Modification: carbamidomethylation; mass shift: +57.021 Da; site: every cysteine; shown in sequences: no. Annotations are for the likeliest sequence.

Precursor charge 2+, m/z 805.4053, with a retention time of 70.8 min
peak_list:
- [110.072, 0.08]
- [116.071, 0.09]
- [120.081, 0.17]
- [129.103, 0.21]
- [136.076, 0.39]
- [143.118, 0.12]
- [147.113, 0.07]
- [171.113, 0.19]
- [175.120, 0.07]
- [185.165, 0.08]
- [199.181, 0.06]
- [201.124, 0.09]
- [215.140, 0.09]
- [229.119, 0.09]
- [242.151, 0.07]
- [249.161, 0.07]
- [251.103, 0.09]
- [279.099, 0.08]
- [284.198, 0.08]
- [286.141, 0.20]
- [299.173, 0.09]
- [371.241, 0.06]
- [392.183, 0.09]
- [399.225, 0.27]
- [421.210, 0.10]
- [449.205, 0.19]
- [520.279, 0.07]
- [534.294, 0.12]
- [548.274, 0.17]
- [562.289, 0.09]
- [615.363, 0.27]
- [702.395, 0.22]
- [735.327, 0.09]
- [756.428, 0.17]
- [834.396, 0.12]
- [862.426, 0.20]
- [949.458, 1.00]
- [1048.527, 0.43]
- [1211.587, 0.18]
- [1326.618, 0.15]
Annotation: y1 (116.071), Imm-F (120.081), Imm-Y (136.076), a2 (143.118), b2 (171.113), LD-CO internal (201.124), y2 (215.140), LD internal (229.119), DY-CO internal (251.103), DY internal (279.099), b3 (284.198), GLD internal (286.141), y3 (371.241), LDY internal (392.183), b4 (399.225), GLDY internal (449.205), a5 (534.294), b5 (562.289), y5 (615.363), y6 (702.395), y7 (862.426), y8 (949.458), y9 (1048.527), y10 (1211.587), y11 (1326.618)
Best hit: IGLDYVSCSPFRVP
P(correct): 99%
Runners-up: n/a
Elemental formula: C73H112N18O21S
Error: -0.6 ppm
Intensity explained: 76%
Bond coverage: 11 of 13
Measured neutral mass: 1608.796 Da
Peptide ends: one end was not made by the enzyme
Order not fixed by the main ion series: I1-G2, P10-F11

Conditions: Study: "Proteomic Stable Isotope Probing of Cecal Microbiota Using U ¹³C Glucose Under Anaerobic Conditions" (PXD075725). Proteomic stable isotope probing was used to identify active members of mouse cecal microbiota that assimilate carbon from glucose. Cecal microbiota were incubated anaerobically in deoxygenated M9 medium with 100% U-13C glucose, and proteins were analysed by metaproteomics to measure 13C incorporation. Experimental condition: organism: mouse cecal microbiota; treatment: 100% U-13C glucose labelling; medium: deoxygenated M9 medium with 0.3 g/L sodium thioglycolate; setting: anaerobic incubation. Proteolysis: trypsin. Instrument = Orbitrap Fusion Lumos; fragmentation = HCD.